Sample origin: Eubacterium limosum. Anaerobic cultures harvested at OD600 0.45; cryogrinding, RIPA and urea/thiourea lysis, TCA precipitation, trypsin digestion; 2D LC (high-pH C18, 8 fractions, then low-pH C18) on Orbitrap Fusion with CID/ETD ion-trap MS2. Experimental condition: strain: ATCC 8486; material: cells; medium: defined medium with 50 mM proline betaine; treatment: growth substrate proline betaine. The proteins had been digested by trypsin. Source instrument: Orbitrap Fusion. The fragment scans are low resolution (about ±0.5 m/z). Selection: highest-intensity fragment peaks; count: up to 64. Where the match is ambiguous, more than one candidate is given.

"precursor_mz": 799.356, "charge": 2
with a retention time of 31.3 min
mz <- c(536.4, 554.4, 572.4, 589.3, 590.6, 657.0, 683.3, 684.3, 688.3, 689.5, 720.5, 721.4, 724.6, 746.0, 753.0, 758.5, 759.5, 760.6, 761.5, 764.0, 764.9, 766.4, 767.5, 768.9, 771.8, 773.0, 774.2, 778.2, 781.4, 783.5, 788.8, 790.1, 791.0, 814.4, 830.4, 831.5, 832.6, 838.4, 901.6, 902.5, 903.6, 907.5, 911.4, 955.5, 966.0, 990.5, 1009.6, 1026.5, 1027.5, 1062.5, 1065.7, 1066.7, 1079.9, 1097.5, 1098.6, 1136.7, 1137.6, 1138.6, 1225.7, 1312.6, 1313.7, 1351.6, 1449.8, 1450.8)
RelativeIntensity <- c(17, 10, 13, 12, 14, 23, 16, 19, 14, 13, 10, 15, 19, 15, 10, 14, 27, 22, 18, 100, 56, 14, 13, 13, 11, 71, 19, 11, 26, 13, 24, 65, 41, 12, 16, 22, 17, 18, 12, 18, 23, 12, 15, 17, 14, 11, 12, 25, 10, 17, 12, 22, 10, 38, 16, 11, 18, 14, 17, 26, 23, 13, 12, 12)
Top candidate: DGISQADIDFMEEK
Match confidence: 99%
Formula: C67H104N16O27S; Monoisotopic mass: 1596.6978 Da; Intensity explained: 28%; Bonds covered: 7 of 13; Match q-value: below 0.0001; Order not fixed by the main ion series: D1-I3, I8-D9, M11-K14
Fragment ions: 536.4 y4 | 554.4 b6-H2O | 572.4 b6 | 657.0 y11++ | 683.3 y5 | 781.4 y6-NH3 | 790.1 parent-H2O++ | 911.4 y7 | 1026.5 y8 | 1027.5 y8 iso1 | 1062.5 b10 | 1097.5 y9 | 1098.6 y9 iso1 | 1225.7 y10 | 1312.6 y11 | 1313.7 y11 iso1